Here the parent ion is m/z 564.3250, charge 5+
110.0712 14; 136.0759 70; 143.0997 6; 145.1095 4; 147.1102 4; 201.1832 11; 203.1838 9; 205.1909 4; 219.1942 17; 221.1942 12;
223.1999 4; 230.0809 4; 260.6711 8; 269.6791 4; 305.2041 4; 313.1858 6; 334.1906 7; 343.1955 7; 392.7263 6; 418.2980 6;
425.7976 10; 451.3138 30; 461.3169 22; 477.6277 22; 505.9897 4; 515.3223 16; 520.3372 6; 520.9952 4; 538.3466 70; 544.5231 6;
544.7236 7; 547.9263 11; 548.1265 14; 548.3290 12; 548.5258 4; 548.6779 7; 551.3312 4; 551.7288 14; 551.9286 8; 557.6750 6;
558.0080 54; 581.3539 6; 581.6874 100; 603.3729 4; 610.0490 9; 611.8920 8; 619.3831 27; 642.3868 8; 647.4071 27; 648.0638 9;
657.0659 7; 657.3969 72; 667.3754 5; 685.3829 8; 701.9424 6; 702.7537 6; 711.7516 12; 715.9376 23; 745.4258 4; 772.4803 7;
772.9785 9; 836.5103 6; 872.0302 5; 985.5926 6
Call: [iTRAQ8plex]-IK[iTRAQ8plex]APGFAHLQALNYM[Oxidation]SK[iTRAQ8plex]
Confidence: 99%
Molecular formula: C108[13C]21H209N32[15N]3O32S
Explained intensity: 74%
Cleavages seen: 14 of 16
Observed mass: 2816.589 Da
Annotated peaks: imm. H 110.07; imm. Y 136.08; y2-H2O^2 260.67; y2^2 269.68; int LQA 313.19; y3-H2O^2 334.19; y3^2 343.20; b1 418.30; b2^2 425.80; y1 451.31; b3^2 461.32; b8^3 477.63; b9^3 515.32; y2-H2O 520.34; y2 538.35; b10^3 558.01; b11^3 581.69; b6-NH3^2 603.37; b6^2 611.89; b12^3 619.38; b7^2 647.41; b13^3 657.40; y3-H2O 667.38; y3 685.38; b14^3 711.75; b8^2 715.94; b9^2 772.48; b9^2 isotope 772.98; b10^2 836.51; b11^2 872.03; b13^2 985.59

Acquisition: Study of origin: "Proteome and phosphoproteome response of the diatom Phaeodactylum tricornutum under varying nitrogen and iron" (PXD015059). Source organism: Phaeodactylum tricornutum. Recorded for this sample: material: cells; fraction: fraction 1. The spectra were recorded on LTQ Orbitrap Velos.